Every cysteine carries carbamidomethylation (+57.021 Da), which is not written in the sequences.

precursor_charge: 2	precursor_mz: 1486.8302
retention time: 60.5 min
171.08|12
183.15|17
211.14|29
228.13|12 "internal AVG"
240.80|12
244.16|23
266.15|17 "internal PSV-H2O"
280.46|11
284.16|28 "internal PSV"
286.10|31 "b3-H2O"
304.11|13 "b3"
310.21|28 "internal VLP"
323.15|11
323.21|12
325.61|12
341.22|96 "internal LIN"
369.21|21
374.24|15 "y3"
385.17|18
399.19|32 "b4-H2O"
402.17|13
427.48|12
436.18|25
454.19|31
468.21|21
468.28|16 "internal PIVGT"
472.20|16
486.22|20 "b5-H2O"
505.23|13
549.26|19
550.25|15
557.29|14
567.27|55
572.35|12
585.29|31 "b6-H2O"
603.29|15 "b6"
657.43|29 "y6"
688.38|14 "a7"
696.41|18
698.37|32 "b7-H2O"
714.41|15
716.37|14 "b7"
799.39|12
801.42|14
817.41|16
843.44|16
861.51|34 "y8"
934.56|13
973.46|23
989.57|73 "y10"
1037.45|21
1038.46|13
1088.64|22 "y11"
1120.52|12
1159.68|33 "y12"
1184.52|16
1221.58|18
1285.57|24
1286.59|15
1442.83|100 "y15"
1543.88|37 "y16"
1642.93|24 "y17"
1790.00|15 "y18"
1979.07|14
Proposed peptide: N(+0.98)TSLSVLPIVGTFVTPSVAVGAGFGLINIK - 90%
Modified residues: deamidation on N1
Theoretical neutral mass: 2971.6634 Da
Matched intensity: 53%
Backbone bonds with an ion: 13 of 29
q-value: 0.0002
Protein match: Uncharacterized protein (Fjoh_3442, A5FEB7)
Protein's organism: Flavobacterium johnsoniae
Stretches of unproven order: N1-S3, L4-V6, P8-T12, P16-V18, G21-A22, G23-F24, G25-I27, N28-K30

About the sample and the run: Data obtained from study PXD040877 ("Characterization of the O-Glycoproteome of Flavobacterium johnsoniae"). Material from Flavobacterium johnsoniae UW101 was analysed. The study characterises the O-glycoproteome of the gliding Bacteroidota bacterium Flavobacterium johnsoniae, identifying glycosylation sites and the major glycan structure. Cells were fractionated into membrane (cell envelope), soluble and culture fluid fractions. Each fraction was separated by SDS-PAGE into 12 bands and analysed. The sample: strain: UW101; material: soluble fraction; extract: SDS-PAGE gel bands, trypsin digest. Proteins were cut into peptides with trypsin. Instrument | Orbitrap Fusion Lumos.